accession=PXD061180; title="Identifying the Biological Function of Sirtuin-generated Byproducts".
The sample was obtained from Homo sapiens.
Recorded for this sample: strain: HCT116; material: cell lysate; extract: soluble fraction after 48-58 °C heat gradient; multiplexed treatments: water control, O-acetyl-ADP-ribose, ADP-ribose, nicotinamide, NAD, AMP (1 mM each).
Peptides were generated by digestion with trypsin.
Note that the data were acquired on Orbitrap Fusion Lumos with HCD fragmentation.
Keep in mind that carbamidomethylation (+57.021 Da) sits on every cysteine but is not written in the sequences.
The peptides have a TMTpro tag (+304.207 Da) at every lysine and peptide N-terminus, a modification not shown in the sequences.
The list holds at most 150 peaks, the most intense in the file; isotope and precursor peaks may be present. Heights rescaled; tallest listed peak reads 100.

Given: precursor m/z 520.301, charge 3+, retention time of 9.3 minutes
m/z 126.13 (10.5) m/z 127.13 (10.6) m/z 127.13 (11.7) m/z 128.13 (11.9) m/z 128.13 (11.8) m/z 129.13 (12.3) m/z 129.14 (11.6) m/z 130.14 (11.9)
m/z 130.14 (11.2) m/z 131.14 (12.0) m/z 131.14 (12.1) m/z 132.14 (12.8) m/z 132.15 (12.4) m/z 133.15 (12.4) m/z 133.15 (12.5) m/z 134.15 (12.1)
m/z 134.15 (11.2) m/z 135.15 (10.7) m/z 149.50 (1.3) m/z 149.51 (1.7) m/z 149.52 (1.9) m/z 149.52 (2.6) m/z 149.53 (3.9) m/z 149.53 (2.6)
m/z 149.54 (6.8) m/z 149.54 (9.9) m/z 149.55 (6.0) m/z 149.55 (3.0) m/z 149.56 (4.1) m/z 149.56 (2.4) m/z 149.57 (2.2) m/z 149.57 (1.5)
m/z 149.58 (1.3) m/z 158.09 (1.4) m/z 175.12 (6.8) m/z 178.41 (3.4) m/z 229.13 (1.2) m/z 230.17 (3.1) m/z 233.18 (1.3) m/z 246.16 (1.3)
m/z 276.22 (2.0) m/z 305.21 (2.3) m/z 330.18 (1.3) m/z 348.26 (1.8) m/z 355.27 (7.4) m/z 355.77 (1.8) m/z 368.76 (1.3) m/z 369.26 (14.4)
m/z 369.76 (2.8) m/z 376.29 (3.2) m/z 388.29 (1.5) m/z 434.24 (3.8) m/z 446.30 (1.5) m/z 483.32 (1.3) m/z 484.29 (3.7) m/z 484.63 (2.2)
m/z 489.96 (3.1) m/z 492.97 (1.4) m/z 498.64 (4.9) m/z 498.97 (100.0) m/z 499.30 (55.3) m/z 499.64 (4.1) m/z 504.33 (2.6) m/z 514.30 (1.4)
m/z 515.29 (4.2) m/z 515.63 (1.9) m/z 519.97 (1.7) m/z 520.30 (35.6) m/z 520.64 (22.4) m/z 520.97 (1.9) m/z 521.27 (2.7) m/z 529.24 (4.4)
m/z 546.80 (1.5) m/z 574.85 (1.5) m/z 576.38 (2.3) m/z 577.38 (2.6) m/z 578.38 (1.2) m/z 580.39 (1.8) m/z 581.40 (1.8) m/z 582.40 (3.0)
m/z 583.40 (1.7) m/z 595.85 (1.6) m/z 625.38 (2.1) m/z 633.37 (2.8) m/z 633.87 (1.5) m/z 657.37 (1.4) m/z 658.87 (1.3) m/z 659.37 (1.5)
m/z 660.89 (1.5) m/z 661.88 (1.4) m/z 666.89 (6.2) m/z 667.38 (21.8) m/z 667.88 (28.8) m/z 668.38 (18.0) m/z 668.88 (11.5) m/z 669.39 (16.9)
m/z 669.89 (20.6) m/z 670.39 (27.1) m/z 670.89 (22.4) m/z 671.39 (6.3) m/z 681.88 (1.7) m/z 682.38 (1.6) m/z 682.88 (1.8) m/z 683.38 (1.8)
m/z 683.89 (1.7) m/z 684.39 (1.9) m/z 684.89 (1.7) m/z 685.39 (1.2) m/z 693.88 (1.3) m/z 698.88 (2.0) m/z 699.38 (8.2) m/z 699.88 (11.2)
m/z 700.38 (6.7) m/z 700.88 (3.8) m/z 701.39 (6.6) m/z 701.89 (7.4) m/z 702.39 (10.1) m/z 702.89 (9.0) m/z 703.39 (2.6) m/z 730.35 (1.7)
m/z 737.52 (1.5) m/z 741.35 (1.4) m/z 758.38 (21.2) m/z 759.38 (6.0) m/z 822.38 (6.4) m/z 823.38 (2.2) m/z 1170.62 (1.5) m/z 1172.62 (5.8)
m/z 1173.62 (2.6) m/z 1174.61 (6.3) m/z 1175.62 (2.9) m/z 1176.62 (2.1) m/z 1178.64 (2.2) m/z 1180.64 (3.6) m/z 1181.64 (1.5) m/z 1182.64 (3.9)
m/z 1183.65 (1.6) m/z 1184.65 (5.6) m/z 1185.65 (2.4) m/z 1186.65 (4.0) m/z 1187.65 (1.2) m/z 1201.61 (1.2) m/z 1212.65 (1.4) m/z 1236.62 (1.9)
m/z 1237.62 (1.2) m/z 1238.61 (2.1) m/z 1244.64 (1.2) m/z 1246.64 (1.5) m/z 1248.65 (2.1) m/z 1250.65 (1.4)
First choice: KPGM(+15.99)SSTAR (90%)
Modifications: oxidation on M4
Formula: C53[13C]14H117N15[15N]4O20S
From protein: Charged multivesicular body protein 4c (CHMP4C, Q96CF2)
Observed mass: 1557.881 Da
Residues whose order the peaks leave open: P2-G3, M4-S5, S6-T7
Explained peaks:
m/z 175.12: y(1)
m/z 246.16: y(2)
m/z 434.24: y(4)
m/z 822.38: y(8)
m/z 737.52: b(1)
m/z 369.26: b(1)(2+)
m/z 446.30: b(3)(2+)
m/z 657.37: b(7)(2+)
m/z 158.09: y(1)-NH3
m/z 229.13: y(2)-NH3
m/z 330.18: y(3)-NH3
m/z 758.38: y(8)-CH4SO
m/z 498.97: parent-CH4SO(3+)
m/z 514.30: parent-H2O(3+)
m/z 520.30: parent(3+)
m/z 305.21: tag ion
m/z 126.13: tag reporter
m/z 127.13: tag reporter
m/z 127.13: tag reporter
m/z 128.13: tag reporter
m/z 128.13: tag reporter
m/z 129.13: tag reporter
m/z 129.14: tag reporter
m/z 130.14: tag reporter
m/z 130.14: tag reporter
m/z 131.14: tag reporter
m/z 131.14: tag reporter
m/z 132.14: tag reporter
m/z 132.15: tag reporter
m/z 133.15: tag reporter
m/z 133.15: tag reporter
m/z 134.15: tag reporter
m/z 134.15: tag reporter
m/z 135.15: tag reporter
m/z 369.76: b(1)(2+)+i
m/z 499.30: parent-CH4SO(3+)+i
m/z 499.64: parent-CH4SO(3+)+2i
m/z 520.64: parent(3+)+i
m/z 520.97: parent(3+)+2i
m/z 759.38: y(8)-CH4SO+i
m/z 823.38: y(8)+i